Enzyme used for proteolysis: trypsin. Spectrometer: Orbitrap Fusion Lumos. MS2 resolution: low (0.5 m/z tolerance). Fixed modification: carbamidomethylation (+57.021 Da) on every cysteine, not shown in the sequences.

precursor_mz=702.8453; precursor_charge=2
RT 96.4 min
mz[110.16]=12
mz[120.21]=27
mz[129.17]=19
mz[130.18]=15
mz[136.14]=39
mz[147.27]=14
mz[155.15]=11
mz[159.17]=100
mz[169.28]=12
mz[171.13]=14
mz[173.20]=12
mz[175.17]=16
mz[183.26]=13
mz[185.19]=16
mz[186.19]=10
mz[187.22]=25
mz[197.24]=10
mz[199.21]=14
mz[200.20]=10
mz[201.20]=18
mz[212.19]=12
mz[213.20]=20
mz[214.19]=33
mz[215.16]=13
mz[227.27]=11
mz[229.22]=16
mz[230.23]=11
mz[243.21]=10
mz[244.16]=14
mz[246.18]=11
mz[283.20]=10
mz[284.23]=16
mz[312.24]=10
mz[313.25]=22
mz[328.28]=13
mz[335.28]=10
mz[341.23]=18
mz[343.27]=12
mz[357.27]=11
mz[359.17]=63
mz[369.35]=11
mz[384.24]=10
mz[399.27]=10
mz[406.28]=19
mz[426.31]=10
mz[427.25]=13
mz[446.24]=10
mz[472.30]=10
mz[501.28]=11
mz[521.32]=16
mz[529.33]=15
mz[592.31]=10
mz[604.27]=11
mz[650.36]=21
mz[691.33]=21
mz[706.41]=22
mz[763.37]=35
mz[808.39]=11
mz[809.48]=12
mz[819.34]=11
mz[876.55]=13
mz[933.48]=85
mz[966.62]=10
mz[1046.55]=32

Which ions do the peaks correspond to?
129.17 is y1-H2O, 147.27 is y1, 155.15 is b2-H2O, 159.17 is immonium W, 173.20 is b2, 335.28 is y3, 341.23 is b3-H2O, 359.17 is b3, 406.28 is y4, 472.30 is b4, 501.28 is a5, 521.32 is y5, 529.33 is b5, 650.36 is y6, 763.37 is y7, 876.55 is y8, 933.48 is y9, 1046.55 is y10

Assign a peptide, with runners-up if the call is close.
DGWLGLLEDAGMK (0.99)

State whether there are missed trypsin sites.
Missed sites: 0.